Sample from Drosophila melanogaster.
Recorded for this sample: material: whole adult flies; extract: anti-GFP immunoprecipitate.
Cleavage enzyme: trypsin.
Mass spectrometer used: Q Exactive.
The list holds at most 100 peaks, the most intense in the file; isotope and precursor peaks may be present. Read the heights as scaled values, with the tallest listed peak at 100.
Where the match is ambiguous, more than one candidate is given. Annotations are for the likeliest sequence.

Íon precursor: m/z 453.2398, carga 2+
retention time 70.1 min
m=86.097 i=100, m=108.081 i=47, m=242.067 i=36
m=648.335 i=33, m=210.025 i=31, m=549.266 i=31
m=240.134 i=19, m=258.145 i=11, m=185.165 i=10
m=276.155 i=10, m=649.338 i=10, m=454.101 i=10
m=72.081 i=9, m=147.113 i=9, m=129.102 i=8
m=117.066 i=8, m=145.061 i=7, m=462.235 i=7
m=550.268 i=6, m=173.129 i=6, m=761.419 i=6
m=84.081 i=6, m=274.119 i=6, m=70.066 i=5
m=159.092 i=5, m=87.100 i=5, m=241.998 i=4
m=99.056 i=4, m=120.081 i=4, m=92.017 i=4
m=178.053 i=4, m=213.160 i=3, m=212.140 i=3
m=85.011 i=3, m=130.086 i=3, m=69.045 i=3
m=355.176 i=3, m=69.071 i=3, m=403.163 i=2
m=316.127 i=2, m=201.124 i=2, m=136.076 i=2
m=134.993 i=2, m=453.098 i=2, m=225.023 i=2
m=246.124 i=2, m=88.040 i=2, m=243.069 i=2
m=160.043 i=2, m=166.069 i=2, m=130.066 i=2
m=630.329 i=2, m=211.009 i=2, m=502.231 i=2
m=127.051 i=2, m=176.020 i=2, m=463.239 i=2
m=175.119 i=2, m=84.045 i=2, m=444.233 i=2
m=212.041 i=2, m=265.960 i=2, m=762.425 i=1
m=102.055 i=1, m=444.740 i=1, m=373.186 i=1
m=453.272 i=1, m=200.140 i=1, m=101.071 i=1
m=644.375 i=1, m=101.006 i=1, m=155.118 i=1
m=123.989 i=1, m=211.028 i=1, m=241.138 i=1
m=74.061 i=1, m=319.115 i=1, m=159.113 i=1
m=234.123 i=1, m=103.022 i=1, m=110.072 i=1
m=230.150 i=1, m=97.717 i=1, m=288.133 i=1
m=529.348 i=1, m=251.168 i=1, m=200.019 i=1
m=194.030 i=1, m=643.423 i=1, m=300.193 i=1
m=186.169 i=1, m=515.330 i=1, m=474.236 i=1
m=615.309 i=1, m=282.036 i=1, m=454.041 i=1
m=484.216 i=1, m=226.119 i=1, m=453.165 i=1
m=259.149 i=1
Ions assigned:
mz,ion
147.11,y1
276.16,y2
462.24,y3
549.27,y4
648.34,y5
761.42,y6
145.06,b2
258.15,b3
630.33,b6
129.10,y1-H2O
130.09,y1-NH3
127.05,b2-H2O
240.13,b3-H2O
117.07,a2
230.15,a3
444.23,parent-H2O++
173.13,internal-SI-CO
185.17,internal-IV-CO
201.12,internal-SI
213.16,internal-IV
246.12,internal-SW-CO
274.12,internal-SW
288.13,internal-WE-CO
300.19,internal-SIV
316.13,internal-WE
355.18,internal-VSW-H2O
373.19,internal-VSW
403.16,internal-SWE
502.23,internal-VSWE
72.08,immonium V
84.05,immonium E-H2O
84.08,immonium K-NH3
86.10,immonium L/I
102.06,immonium E
159.09,immonium W
87.10,immonium L/I isotope
186.17,internal-IV-CO isotope
241.14,b3-H2O isotope
259.15,b3 isotope
463.24,y3 isotope
550.27,y4 isotope
649.34,y5 isotope
762.43,y6 isotope
Shortlist:
1) GSIVSWEK (prob. 0.99)
Elemental formula: C41H64N10O13
Bonds covered: 6 of 7
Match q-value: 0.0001
From protein: dihydrolipoyllysine-residue acetyltransferase (Dlat, Q9VM14)
Residues: 95-102
Species: Drosophila melanogaster
Neutral mass: 904.465 Da